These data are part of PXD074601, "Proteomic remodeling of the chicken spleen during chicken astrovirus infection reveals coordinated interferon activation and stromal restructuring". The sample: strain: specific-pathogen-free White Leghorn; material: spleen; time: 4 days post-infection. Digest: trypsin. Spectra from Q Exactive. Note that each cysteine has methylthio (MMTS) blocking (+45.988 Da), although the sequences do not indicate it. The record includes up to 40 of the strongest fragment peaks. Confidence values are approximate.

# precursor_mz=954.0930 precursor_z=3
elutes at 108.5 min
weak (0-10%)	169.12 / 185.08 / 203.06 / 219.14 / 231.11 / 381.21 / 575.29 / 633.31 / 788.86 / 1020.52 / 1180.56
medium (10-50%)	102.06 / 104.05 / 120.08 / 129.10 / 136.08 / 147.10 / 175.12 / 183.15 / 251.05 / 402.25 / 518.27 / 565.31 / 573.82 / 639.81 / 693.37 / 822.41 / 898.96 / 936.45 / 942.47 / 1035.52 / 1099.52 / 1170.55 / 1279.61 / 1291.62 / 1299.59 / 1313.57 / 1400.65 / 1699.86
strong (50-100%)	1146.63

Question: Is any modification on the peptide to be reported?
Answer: No, none.

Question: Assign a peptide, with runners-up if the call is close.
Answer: ECPVDRPGQVADFTEAYNEQYGAVR 99%

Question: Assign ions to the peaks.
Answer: a1 at 102.06, immonium F at 120.08, immonium Y at 136.08, y1 at 175.12, a2 at 251.05, y4 at 402.25, y5 at 565.31, y6 at 693.37, y7 at 822.41, y8 at 936.45, y9 at 1099.52, y10 at 1170.55, y23²⁺ at 1291.62, y11 at 1299.59, b12 at 1313.57, y12 at 1400.65